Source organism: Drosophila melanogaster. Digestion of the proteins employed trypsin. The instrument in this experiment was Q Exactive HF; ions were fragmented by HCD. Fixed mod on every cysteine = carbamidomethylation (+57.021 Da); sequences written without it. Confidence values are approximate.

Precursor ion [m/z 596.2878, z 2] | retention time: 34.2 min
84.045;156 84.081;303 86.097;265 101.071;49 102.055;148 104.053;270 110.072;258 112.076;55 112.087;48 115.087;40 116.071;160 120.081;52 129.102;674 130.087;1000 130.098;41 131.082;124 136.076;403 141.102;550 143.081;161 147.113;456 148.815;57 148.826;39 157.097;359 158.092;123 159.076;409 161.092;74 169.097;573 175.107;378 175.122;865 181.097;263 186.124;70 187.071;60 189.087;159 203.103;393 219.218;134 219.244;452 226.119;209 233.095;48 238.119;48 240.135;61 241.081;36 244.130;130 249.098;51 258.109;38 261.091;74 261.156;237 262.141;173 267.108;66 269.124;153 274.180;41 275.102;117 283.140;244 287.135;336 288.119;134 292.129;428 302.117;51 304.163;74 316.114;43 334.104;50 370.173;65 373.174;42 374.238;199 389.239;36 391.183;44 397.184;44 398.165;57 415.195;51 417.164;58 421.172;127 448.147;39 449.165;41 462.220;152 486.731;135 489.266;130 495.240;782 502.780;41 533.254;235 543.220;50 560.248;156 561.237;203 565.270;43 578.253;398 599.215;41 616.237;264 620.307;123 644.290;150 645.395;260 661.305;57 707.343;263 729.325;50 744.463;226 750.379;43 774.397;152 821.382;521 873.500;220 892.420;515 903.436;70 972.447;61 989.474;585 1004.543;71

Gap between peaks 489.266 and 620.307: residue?
The gap is 131.041, which matches methionine (M), residue mass 131.040.

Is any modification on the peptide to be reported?
None to report.

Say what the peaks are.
{"147.113": "y1+", "261.156": "y2+", "374.238": "y3+", "489.266": "y4+", "620.307": "y5+", "707.343": "y6+", "821.382": "y7+", "892.420": "y8+", "989.474": "y9+", "495.240": "y9++", "203.103": "b2+", "129.102": "y1-H2O+", "130.087": "y1-NH3+", "244.130": "y2-NH3+", "972.447": "y9-NH3+", "486.731": "y9-NH3++", "175.107": "a2+", "283.140": "internal-PAN", "334.104": "internal-SMD", "370.173": "internal-PANS", "448.147": "internal-NSMD", "616.237": "internal-PANSMD", "84.081": "imm. K-NH3", "86.097": "imm. L/I", "104.053": "imm. M"}

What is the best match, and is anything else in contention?
  TTPANSMDLNK, confident, 99%
Likely interfering peptide: TGEELQAAEDK, 2+, precursor 595.78. Ions: b2+ 159.076, y2+ 262.141, b3+ 288.119, y3+ 391.183, b4+ 417.164, y4+ 462.220, y5+ 533.254, y7+ 774.397, y8+ 903.436